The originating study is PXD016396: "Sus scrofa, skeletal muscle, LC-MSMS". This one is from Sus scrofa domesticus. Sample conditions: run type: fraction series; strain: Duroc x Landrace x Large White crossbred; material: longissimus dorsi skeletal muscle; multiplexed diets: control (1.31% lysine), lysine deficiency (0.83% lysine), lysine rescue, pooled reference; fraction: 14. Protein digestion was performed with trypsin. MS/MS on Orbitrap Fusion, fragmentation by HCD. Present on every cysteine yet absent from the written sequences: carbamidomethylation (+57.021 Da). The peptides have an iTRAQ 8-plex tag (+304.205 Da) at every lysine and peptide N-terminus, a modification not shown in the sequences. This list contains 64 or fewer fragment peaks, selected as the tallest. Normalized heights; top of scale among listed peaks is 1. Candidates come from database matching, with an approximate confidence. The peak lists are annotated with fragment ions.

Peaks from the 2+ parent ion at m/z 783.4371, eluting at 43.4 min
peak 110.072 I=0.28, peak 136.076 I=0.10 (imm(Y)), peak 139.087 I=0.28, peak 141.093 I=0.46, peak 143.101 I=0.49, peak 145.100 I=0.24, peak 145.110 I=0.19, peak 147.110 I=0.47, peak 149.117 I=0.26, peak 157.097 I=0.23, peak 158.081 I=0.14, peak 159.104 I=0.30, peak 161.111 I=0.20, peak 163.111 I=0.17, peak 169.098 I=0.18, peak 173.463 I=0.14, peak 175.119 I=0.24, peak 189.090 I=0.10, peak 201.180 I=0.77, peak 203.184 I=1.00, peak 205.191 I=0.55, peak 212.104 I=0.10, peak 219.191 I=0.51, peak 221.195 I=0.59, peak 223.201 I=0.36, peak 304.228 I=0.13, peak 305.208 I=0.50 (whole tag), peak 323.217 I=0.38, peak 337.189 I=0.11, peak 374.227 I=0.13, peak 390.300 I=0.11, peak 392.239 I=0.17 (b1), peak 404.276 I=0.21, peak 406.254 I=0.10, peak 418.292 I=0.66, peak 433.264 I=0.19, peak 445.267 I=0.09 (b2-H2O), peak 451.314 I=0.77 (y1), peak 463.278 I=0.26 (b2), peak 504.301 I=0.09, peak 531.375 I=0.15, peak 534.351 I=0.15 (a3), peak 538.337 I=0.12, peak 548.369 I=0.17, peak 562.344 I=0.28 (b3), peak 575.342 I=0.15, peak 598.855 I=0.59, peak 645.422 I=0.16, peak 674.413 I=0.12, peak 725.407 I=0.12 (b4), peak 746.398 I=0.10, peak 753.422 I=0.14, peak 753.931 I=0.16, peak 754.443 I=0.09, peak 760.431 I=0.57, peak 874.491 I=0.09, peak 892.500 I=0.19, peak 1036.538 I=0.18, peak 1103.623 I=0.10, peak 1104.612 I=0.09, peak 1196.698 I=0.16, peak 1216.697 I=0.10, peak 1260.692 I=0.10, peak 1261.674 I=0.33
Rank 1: SAVYGFADK (confidence 0.90)
PTMs: only the fixed ones
Molecular formula: C58[13C]14H112N16[15N]2O20
Calculated monoisotopic mass: 1564.8711 Da
Bonds covered: 5 of 8
Stretches of unproven order: G5-D8